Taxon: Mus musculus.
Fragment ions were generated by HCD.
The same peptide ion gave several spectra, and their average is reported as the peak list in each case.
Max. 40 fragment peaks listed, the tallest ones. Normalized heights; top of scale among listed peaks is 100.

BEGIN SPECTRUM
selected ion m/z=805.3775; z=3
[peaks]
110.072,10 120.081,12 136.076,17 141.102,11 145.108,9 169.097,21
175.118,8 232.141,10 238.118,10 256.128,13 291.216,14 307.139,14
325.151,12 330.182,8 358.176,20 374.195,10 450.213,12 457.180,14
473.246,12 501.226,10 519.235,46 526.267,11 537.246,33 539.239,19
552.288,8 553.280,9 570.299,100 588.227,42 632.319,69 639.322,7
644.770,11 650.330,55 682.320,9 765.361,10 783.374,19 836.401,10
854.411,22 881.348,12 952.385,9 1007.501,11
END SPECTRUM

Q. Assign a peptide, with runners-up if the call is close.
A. [iTRAQ4plex]-SMSSIPPYPASSLAGSS[Phospho]PPGSGR
Posterior probability: 95%

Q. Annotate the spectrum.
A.
Imm-Y	136.08
PA-CO internal	141.10
cleaved tag	145.11
PA internal	169.10
y1	175.12
b1	232.14
PAS-H2O internal	238.12
PAS internal	256.13
PPY internal	358.18
b3	450.21
y5	473.25
b4-H2O	519.24
PPYPA internal	526.27
b4	537.25
y6-H2O	552.29
y6	570.30
b5-H2O	632.32
y7-H3PO4	639.32
b5	650.33
y9-H3PO4	783.37
y10-H3PO4	854.41
y9	881.35
y10	952.39
b8	1007.50

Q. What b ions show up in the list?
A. b1, b3, b4, b5 and b8.

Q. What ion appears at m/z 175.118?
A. Identity of m/z 175.118: y1 - the last residue (R), charge 1+.

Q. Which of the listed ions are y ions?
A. y1, y5, y6, y9 and y10.